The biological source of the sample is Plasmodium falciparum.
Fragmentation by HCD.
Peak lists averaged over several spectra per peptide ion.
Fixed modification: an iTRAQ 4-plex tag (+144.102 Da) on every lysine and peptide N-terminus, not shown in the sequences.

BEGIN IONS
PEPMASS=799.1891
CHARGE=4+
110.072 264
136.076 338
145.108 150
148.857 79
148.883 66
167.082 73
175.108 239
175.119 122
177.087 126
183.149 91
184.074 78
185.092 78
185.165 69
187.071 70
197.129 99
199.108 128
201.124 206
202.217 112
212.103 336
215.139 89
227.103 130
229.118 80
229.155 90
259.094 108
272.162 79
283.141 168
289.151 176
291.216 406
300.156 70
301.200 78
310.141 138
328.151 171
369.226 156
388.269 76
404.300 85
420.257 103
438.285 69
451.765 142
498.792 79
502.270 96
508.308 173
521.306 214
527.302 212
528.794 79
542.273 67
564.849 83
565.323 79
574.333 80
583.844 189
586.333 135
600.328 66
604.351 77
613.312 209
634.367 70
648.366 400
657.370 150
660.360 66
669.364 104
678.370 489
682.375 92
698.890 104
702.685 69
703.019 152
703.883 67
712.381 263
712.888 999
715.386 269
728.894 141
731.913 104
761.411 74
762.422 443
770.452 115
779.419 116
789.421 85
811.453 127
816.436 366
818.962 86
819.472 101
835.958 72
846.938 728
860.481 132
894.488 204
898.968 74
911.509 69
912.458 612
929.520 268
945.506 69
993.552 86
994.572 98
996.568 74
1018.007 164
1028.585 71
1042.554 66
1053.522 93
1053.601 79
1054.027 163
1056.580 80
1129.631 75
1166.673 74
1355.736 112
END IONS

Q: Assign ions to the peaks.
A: 110.072 [immonium H], 145.108 [tag ion], 187.071 [internal EG], 197.129 [internal VP], 199.108 [internal TP], 201.124 [internal TV], 215.139 [internal LT], 227.103 [internal PE], 229.118 [internal EV], 259.094 [internal EE], 272.162 [internal LTG], 291.216 [y1], 300.156 [internal EGL], 310.141 [internal TPE-18], 328.151 [internal TPE], 420.257 [y2], 498.792 [b7^2], 521.306 [y3], 527.302 [b8^2], 565.323 [y9^2], 583.844 [b9^2], 648.366 [b10^2], 669.364 [y11-18^2], 678.370 [y11^2], 703.883 [b11-18^2], 712.888 [b11^2], 715.386 [y5], 728.894 [y12^2], 762.422 [b12^2], 779.419 [y13^2], 816.436 [y6], 818.962 [b13^2], 819.472 [b13^2+i], 835.958 [y14^2], 860.481 [b14-18^2], 911.509 [y7-18], 929.520 [y7], 996.568 [b7], 1028.585 [y8], 1053.601 [b8], 1129.631 [y9], 1166.673 [b9], 1355.736 [y11]

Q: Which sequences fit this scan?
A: LWRVPAEGLEEVLTTPETVLTGHTEK
Probability: 99%
Runners-up: n/a

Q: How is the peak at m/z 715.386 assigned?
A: Identity of m/z 715.386: y5 - the last 5 residues (GHTEK), charge 1+.

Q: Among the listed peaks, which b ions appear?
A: b7, b8, b9, b10, b11, b12 and b13.

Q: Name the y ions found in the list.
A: y1, y2, y3, y5, y6, y7, y8, y9, y11, y12, y13 and y14.